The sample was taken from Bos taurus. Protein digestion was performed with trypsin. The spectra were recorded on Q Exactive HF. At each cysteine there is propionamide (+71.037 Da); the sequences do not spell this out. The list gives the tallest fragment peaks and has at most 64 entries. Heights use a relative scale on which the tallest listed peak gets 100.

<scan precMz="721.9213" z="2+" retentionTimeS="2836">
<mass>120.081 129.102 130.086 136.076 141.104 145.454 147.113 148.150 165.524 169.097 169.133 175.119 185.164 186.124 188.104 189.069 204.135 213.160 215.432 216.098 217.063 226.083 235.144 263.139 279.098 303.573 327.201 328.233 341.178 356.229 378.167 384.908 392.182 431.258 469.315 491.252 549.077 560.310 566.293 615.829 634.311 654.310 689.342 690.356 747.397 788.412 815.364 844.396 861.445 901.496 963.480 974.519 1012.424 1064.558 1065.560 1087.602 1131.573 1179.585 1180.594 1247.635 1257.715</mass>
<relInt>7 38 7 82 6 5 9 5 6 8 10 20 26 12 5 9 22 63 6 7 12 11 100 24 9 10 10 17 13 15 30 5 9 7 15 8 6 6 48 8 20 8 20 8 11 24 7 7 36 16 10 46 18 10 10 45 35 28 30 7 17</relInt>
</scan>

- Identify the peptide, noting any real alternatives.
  {"GKGIIINISSVADR": "99%"}

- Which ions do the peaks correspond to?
  175.12 y_1 +R, 634.31 y_6, 747.40 y_7 +I, 861.45 y_8 +N, 974.52 y_9 +I, 1087.60 y_10 +I, 1257.72 y_12 +GI, 186.12 b_2 +GK, 356.23 b_4 +GI, 469.32 b_5 +I, 169.10 b_2-NH3, 328.23 a_4
Likely also present: YVDYLVEEQGVK (2+), giving 147.11 y_1, 263.14 b_2, 378.17 b_3, 431.26 y_4, 654.31 b_5, 689.34 y_6, 788.41 y_7, 901.50 y_8, 1064.56 y_9, 1179.59 y_10